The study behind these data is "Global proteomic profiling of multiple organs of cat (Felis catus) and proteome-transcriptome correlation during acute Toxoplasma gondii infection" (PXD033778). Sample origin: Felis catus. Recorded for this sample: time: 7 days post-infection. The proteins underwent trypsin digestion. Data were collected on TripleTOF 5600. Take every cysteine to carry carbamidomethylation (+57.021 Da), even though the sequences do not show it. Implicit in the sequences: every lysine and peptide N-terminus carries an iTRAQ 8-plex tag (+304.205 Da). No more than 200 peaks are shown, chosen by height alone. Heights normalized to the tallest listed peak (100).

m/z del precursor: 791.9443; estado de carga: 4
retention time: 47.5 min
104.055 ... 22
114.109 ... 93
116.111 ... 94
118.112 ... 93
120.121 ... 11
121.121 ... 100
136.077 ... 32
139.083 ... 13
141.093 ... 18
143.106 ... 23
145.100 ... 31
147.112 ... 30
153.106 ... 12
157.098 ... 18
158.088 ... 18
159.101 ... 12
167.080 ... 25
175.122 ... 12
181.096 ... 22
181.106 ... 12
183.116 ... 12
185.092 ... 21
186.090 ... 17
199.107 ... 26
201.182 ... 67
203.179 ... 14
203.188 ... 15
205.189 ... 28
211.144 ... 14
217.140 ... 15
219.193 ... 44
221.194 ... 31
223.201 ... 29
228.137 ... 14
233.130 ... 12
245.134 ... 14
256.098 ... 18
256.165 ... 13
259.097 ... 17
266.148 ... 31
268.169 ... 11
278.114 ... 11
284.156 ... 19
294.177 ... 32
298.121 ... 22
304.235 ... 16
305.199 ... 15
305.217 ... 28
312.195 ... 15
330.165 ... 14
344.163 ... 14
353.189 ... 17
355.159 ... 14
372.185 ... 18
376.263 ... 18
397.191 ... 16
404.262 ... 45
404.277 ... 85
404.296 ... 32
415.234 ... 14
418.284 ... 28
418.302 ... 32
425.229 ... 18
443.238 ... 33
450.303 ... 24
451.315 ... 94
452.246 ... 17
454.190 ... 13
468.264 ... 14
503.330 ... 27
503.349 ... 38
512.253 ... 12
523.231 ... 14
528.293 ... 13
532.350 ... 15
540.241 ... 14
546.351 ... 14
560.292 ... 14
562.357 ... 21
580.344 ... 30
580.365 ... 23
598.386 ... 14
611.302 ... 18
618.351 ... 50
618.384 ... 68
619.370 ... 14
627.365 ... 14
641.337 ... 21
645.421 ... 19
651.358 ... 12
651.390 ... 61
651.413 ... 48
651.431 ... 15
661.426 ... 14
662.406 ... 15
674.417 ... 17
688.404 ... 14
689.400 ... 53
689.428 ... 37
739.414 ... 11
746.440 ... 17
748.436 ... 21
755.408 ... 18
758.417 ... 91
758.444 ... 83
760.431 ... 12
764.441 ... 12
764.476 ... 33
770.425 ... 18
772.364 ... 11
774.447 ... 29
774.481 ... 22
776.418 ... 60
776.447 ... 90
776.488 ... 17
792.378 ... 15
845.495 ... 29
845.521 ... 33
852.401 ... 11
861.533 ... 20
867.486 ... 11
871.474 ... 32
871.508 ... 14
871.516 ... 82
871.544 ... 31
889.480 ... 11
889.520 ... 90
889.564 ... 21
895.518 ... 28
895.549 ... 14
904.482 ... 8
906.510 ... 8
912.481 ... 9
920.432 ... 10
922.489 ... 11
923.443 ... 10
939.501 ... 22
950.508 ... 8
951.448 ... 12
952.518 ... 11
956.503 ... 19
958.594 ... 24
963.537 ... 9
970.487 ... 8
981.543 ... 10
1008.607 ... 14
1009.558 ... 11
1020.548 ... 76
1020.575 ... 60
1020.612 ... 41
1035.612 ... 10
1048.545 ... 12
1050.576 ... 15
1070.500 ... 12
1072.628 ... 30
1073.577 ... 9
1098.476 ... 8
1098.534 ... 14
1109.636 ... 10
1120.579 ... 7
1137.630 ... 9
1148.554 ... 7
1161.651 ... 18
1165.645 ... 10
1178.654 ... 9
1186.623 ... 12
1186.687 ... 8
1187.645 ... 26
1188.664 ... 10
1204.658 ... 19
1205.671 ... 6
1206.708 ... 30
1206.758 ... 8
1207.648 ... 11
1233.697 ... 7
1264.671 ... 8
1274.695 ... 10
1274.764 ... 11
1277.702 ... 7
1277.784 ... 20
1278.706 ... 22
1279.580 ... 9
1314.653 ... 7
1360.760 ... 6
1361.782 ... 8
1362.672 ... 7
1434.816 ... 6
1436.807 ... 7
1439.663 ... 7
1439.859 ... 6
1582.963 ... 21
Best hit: VVDASIMPSVVSGNLNAPTIMIAEK 0.99
Modified residues: only the fixed ones | Precursor mass error: +1.1 ppm | Intensity explained: 33% | Backbone bonds with an ion: 16 of 24 | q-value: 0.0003 | Source protein: Choline dehydrogenase (CHDH, A0ABI7ZAN6) | Residues: 572-596 | Taxon: Felis catus | Measured neutral mass: 3163.748 Da
Peak labels:
reporter ion 121.12
reporter ion 116.11
y1 451.32
reporter ion 114.11
reporter ion 118.11
b6 889.52
b5 776.45
b1 404.28
b5-H2O 758.44
b6-H2O 871.52
b3 618.38
y3 651.39
b7 1020.58
b4 689.40
b2 503.35
y4 764.48
y8 1206.71
y5 895.52
y2 580.37
Imm-M 104.06
y2-H2O 562.36
a6 861.53
b9 1204.66
internal SGNL 372.19
y6 1008.61
b9-H2O 1186.62
reporter ion 120.12
y7 1109.64
b9 isotope 1205.67